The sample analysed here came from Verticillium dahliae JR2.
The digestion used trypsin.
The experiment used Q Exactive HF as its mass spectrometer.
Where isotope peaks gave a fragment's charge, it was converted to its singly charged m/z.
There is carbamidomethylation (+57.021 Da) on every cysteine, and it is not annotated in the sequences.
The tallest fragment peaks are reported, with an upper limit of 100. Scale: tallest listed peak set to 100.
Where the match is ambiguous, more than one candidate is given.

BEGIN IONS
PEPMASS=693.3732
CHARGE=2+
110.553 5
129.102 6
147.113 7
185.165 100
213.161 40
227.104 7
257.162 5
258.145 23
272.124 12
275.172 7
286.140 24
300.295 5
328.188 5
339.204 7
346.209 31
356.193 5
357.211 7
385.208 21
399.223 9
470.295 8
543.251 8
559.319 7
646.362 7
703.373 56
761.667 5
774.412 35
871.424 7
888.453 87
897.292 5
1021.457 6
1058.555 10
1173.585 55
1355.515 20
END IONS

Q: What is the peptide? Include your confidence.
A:
1. IVDGINAGSNVAQK (prob. 99%)

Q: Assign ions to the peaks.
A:
147.113,y1
275.172,y2
346.209,y3
559.319,y5
703.373,y7
774.412,y8
888.453,y9
1058.555,y11
1173.585,y12
213.161,b2
328.188,b3
385.208,b4
129.102,y1-H2O
257.162,y2-H2O
258.145,y2-NH3
871.424,y9-NH3
185.165,a2
357.211,a4
272.124,VDG internal
286.140,DGI internal
356.193,GINA internal

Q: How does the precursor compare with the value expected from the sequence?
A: Error +0.6 ppm vs. calculated m/z 693.3728.

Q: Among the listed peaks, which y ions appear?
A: y1, y2, y3, y5, y7, y8, y9, y11 and y12.

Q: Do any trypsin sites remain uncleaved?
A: None.